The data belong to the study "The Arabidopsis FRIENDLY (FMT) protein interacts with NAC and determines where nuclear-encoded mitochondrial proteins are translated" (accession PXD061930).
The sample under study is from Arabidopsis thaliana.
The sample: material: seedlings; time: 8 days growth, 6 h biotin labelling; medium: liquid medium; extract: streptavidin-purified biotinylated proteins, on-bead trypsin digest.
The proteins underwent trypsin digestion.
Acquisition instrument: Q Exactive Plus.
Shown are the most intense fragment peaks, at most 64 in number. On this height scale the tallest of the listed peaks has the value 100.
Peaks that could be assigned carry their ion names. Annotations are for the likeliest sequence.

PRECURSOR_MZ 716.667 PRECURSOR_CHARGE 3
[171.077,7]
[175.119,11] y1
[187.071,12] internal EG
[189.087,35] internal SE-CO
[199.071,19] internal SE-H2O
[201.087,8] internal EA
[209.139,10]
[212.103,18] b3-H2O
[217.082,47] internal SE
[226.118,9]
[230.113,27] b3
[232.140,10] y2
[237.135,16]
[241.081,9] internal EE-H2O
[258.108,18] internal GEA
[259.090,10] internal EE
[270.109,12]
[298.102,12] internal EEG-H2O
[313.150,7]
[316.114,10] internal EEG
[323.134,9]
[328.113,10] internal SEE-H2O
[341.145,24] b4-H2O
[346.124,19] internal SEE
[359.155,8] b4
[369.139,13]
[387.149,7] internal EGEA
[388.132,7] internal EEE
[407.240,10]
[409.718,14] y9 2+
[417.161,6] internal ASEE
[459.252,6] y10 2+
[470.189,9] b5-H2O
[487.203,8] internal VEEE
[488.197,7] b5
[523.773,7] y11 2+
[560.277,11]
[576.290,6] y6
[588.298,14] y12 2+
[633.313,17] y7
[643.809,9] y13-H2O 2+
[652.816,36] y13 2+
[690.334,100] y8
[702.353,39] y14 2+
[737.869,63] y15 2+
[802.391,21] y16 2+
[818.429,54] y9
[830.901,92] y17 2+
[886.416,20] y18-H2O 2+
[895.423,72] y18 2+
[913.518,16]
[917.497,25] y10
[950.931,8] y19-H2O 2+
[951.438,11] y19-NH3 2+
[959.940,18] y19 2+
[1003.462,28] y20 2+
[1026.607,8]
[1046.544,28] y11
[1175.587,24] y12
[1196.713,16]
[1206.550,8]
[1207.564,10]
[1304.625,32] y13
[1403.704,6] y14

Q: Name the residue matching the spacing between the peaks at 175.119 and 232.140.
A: The interval measures 57.021 and matches glycine (G), residue mass 57.021.

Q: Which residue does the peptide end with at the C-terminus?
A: Arginine, symbol R.

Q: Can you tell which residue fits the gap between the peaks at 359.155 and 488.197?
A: Observed 129.042, residue mass 129.043, matched to glutamate (E).

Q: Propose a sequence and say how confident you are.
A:
#1 AASEEGEAVEEEVKGGGGMVGR	99%

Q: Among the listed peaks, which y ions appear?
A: y1, y2, y6, y7, y8, y9, y10, y11, y12, y13, y14, y15, y16, y17, y18, y19 and y20.

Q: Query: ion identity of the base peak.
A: m/z 690.334: y8, the last 8 residues (GGGGMVGR), charge 1+.